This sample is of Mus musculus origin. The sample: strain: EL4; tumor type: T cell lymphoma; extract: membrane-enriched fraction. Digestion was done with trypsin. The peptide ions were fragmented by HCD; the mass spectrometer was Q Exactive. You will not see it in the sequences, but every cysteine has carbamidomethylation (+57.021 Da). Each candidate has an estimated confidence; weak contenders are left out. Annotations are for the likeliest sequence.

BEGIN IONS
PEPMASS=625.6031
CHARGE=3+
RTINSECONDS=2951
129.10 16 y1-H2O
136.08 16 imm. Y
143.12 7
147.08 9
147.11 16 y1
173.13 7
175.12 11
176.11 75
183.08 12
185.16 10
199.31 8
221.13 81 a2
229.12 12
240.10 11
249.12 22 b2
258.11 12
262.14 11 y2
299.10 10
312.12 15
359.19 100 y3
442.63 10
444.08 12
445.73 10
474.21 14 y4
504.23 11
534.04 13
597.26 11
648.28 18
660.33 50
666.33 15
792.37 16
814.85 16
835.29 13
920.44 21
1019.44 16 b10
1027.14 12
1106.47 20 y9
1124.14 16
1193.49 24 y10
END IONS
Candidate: FTSSSTASSYNHMDPDK
Chance of being right: 99%
Modifications: none
Molecular formula: C78H115N21O31S
Mass error: +4.6 ppm
Bonds covered: 8 of 16
Species: Mus musculus